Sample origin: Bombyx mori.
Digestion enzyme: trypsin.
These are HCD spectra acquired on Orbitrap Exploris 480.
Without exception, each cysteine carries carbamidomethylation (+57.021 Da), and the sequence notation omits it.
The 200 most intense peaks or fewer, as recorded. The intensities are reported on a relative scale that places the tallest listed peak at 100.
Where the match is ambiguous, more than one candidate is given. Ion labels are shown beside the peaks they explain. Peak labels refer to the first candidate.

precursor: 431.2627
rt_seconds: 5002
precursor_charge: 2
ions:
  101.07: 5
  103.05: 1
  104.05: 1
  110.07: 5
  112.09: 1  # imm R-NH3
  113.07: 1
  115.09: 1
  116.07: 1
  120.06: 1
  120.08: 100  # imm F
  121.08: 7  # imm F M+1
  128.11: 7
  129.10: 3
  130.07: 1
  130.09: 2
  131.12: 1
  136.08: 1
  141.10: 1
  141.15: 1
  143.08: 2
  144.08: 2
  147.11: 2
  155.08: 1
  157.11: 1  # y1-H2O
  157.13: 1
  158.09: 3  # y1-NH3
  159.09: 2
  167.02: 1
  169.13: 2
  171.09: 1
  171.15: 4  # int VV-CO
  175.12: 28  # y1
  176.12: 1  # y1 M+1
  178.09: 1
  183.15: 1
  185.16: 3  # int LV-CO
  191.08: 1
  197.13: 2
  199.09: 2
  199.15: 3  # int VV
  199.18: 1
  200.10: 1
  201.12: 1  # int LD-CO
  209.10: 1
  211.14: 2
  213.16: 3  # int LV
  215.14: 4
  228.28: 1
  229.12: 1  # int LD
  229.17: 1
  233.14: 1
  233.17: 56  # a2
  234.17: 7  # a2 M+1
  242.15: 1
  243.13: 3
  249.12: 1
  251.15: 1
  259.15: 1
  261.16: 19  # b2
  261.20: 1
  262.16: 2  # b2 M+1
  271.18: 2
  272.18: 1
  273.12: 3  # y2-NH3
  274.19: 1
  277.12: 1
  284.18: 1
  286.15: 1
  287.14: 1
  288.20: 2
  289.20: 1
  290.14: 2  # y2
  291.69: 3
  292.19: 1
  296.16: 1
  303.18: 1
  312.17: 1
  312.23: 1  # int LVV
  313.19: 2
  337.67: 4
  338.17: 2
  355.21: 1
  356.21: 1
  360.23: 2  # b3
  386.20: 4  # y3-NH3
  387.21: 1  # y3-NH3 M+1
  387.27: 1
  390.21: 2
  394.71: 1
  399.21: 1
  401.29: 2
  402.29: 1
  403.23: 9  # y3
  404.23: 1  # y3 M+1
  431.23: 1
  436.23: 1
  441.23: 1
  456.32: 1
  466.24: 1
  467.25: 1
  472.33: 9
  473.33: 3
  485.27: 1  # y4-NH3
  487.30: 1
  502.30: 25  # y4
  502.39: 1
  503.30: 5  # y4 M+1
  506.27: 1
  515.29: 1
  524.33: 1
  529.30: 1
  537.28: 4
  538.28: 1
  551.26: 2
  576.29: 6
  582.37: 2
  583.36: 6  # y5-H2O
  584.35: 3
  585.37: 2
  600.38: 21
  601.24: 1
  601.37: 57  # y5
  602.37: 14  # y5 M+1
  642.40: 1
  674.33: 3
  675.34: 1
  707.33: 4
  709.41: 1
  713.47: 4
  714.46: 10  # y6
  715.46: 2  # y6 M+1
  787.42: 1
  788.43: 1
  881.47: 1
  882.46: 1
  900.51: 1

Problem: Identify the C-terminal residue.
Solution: Arginine (R).

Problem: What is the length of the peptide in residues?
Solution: A total of 7 residues.

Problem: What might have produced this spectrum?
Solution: FLVVLDR (near certain)